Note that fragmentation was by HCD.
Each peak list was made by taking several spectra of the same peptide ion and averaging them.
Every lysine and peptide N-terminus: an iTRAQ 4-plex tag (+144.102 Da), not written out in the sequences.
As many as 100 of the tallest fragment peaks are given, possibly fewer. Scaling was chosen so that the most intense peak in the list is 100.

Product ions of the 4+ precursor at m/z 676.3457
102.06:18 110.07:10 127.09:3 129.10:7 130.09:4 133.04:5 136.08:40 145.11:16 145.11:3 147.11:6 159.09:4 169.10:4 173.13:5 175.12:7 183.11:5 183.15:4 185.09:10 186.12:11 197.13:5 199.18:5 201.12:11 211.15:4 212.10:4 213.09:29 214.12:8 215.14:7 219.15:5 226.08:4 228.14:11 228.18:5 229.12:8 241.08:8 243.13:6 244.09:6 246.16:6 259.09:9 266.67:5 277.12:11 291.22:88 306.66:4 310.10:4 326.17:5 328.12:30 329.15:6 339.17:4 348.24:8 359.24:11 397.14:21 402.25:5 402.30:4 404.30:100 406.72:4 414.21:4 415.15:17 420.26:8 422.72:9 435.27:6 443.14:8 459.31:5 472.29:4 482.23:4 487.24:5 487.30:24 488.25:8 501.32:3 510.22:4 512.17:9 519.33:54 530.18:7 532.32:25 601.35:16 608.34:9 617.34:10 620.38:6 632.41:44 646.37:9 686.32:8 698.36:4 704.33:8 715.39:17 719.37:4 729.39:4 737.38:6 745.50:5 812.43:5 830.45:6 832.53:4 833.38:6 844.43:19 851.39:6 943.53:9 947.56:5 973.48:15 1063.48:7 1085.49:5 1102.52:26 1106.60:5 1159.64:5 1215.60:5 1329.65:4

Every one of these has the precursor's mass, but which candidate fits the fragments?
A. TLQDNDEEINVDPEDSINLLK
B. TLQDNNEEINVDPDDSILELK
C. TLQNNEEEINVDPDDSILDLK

C fits best. b and y ions matched to peaks: 5 for A, 5 for B and 18 for C.

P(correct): 0.99
Assigned peaks: [(102.06, "immonium E"), (145.11, "intact tag"), (173.13, "internal-SI-CO"), (183.11, "internal-SI-H2O"), (185.09, "internal-DP-CO"), (186.12, "internal-NV-CO"), (201.12, "internal-SI"), (213.09, "internal-DP"), (214.12, "internal-NV"), (215.14, "internal-EI-CO"), (226.08, "internal-NE-H2O"), (228.14, "internal-IN"), (229.12, "internal-LD"), (241.08, "internal-EE-H2O"), (243.13, "internal-EI"), (244.09, "internal-NE"), (246.16, "b(1)"), (259.09, "internal-EE"), (291.22, "y(1)"), (328.12, "internal-DPD"), (329.15, "internal-NVD"), (359.24, "b(2)"), (404.30, "y(2)"), (415.15, "internal-PDDS"), (443.14, "internal-DPDD"), (459.31, "a(3)"), (487.30, "b(3)"), (501.32, "y(3)-H2O"), (519.33, "y(3)"), (601.35, "b(4)"), (632.41, "y(4)"), (698.36, "b(5)-NH3"), (715.39, "b(5)"), (745.50, "y(5)"), (832.53, "y(6)"), (844.43, "b(6)"), (947.56, "y(7)"), (973.48, "b(7)"), (1085.49, "b(8)-NH3"), (1102.52, "b(8)"), (1159.64, "y(9)"), (1215.60, "b(9)"), (1329.65, "b(10)")]